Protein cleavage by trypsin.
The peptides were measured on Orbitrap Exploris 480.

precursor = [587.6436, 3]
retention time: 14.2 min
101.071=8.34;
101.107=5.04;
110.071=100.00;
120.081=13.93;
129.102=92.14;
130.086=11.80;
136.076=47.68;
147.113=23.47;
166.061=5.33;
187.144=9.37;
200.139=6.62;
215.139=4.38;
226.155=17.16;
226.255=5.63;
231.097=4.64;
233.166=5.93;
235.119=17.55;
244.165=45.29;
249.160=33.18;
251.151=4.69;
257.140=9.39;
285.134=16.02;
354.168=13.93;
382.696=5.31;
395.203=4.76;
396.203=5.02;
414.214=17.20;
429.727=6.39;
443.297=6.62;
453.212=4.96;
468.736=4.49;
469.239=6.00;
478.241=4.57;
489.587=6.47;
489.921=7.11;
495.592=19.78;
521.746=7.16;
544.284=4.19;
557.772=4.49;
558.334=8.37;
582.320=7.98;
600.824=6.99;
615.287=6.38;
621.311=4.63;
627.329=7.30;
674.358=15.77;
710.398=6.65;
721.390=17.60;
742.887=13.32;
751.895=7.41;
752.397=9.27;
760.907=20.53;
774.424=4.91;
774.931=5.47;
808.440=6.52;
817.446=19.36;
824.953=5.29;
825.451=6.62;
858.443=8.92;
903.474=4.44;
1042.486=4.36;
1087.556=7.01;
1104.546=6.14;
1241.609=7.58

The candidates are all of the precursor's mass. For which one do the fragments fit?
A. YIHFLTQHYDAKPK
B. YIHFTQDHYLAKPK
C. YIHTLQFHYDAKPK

Option: A; peptide: YIHFLTQHYDAKPK.

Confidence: secure, 99%
Fragment annotation: 110.071 (Imm-H), 129.102 (y1-H2O), 136.076 (Imm-Y), 244.165 (y2), 249.160 (a2), 147.113 (y1), 495.592 (y12³⁺), 721.390 (y6), 414.214 (b3), 226.155 (y2-H2O), 285.134 (internal HF), 674.358 (b5), 120.081 (Imm-F), 742.887 (y12²⁺), 130.086 (y1-NH3), 257.140 (internal HF-CO), 187.144 (internal LT-CO), 858.443 (y7), 101.071 (Imm-Q), 1087.556 (y9), 600.824 (y10²⁺), 443.297 (y4), 200.139 (internal AK), 429.727 (y7²⁺), 101.107 (Imm-K), 396.203 (b3-H2O), 251.151 (internal IH), 903.474 (b7), 215.139 (internal LT), 544.284 (y9²⁺)